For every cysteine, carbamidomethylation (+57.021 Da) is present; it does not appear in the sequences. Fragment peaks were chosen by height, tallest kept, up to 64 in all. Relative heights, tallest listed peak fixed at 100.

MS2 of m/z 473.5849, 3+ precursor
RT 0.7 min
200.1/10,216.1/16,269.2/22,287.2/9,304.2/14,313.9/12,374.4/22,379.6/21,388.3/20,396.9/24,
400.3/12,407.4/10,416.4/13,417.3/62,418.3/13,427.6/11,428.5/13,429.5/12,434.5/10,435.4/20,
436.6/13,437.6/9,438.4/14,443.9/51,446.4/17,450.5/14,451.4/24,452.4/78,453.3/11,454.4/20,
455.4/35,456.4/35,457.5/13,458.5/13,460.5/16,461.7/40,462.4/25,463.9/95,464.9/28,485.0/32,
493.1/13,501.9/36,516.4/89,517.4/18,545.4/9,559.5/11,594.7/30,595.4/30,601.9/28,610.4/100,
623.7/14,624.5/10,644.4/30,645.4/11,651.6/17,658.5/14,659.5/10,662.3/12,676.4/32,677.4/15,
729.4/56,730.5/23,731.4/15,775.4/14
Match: AQNHPNIQVLER, high
Modifications: none
Calculated monoisotopic mass: 1417.7426 Da
Intensity explained: 37%
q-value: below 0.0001
Order taken from the database: A1-Q2, N3-H4, P5-N6, E11-R12
Annotation:
200.1/10 (b2),216.1/16 (?),269.2/22 (?),287.2/9 (?),304.2/14 (y2),313.9/12 (?),374.4/22 (?),379.6/21 (y6(2+) or b7-H2O(2+)),388.3/20 (b7(2+)),396.9/24 (?),
400.3/12 (?),407.4/10 (?),416.4/13 (?),417.3/62 (y3),418.3/13 (y3 M+1),427.6/11 (?),428.5/13 (?),429.5/12 (?),434.5/10 (?),435.4/20 (?),
436.6/13 (?),437.6/9 (?),438.4/14 (?),443.9/51 (?),446.4/17 (?),450.5/14 (?),451.4/24 (b4),452.4/78 (b8(2+)),453.3/11 (?),454.4/20 (?),
455.4/35 (?),456.4/35 (?),457.5/13 (?),458.5/13 (?),460.5/16 (?),461.7/40 (?),462.4/25 (?),463.9/95 (?),464.9/28 (?),485.0/32 (y8(2+)),
493.1/13 (?),501.9/36 (b9(2+)),516.4/89 (y4),517.4/18 (y4 M+1),545.4/9 (?),559.5/11 (?),594.7/30 (?),595.4/30 (?),601.9/28 (?),610.4/100 (y10(2+)),
623.7/14 (?),624.5/10 (?),644.4/30 (y5),645.4/11 (y5 M+1),651.6/17 (?),658.5/14 (?),659.5/10 (?),662.3/12 (b6),676.4/32 (?),677.4/15 (?),
729.4/56 (?),730.5/23 (?),731.4/15 (?),775.4/14 (b7)

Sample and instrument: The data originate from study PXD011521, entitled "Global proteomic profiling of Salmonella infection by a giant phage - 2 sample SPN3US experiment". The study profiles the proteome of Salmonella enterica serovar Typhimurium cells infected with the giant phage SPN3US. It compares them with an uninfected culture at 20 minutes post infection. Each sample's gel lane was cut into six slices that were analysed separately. The proteins were cleaved with trypsin. Analysis was carried out on LTQ Orbitrap Velos. Fragment m/z values are accurate only to about 0.5.